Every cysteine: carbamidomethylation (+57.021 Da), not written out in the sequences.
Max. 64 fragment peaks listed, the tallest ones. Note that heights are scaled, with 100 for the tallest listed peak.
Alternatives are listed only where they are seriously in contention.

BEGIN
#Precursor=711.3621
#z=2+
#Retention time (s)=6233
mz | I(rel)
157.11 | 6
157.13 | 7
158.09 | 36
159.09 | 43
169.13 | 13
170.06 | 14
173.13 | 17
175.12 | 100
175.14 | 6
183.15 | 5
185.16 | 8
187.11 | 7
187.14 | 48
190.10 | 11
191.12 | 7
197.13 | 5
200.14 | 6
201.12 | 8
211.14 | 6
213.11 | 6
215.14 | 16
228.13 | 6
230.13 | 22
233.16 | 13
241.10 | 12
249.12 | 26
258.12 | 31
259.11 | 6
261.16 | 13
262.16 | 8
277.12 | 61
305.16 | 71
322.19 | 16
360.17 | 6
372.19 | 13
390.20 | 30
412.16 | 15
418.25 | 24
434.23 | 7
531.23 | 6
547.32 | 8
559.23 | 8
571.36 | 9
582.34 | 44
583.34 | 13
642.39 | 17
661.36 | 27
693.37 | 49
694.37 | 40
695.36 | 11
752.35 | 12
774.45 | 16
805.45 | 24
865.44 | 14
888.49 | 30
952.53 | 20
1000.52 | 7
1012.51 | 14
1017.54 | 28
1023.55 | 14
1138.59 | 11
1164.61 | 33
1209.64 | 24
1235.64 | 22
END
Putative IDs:
1) WAFENLNLTSAR | firm
Mods: none; Theoretical neutral mass: 1420.7099 Da; Precursor mass error: -0.2 ppm; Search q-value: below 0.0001; Protein match: ABC-type transporter, periplasmic component: HAAT family (Rmet_0218, Q1LRX2); Organism: Cupriavidus metallidurans
Fragment ions: y1 = 175.12 | imm W = 159.09 | y1-NH3 = 158.09 | y10 = 1164.61 | b2 = 258.12 | y8 = 888.49 | y9 = 1017.54 | y6 = 661.36 | y11 = 1235.64 | a2 = 230.13 | y7 = 774.45 | y5 = 547.32 | y9-NH3 = 1000.52 | y4 = 434.23 | y1-H2O = 157.11

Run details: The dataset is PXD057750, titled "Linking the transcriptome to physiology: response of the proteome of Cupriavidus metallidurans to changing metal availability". This one is from Cupriavidus metallidurans CH34. Sample details: medium: Tris-buffered mineral salt medium with sodium gluconate. Proteolysis was carried out with trypsin. Instrument: Orbitrap Exploris 480; fragmentation: HCD.